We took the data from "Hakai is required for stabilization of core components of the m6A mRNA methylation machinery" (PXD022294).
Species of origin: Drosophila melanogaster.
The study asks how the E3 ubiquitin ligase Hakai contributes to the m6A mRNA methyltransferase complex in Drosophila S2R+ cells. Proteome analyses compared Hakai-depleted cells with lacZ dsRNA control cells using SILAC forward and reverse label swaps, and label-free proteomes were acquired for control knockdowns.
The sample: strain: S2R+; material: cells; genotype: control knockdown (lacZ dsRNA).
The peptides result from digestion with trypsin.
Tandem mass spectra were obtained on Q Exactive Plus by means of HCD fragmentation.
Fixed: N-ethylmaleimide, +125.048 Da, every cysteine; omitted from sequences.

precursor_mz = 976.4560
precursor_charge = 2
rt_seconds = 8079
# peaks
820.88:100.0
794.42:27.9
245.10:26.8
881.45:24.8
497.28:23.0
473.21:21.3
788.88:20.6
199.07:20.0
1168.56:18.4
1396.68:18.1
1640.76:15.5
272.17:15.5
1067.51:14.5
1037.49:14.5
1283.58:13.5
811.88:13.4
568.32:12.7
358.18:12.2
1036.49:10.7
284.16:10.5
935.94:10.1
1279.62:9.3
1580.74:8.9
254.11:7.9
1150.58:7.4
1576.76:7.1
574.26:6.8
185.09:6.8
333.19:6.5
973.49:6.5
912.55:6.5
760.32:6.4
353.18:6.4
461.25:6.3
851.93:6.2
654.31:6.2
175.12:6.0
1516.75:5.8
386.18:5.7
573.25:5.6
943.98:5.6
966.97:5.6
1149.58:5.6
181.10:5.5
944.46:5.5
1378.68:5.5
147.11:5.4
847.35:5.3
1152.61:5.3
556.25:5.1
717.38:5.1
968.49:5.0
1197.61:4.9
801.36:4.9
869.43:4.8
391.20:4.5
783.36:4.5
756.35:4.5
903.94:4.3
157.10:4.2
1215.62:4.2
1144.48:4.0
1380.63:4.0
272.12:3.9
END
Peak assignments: y1 +R 175.12, y2 +P 272.17, y4 +PQ 497.28, y5 +A 568.32, y7 +PE 794.42, y8 +S 881.45, y10 +GE 1067.51, y11 +T 1168.56, y12 +D 1283.58, y13 +L 1396.68, y15 +PM[Oxidation] 1640.76, y15(2+) 820.88, b2 +[Delta:H(2)C(2)]-DG 199.07, b5 +IPM[Oxidation] 556.25, y15-CH4SO 1576.76, y15-CH4SO(2+) 788.88, y15-H2O(2+) 811.88, b4-H2O 391.20, a3 284.16, prec-CH4SO(2+) 944.46, internal SP-CO 157.10, internal SP 185.09, internal PM[Oxidation] 245.10, internal IPM[Oxidation] 358.18, internal PM[Oxidation]LD 473.21, internal PM[Oxidation]LDT 574.26
Hits:
1. [Delta:H(2)C(2)]-DGIPM[Oxidation]LDTGESPEAPQPR: 0.85
2. anything else: 0.15
Modifications: an acetaldehyde adduct on the N-terminus and oxidation on M5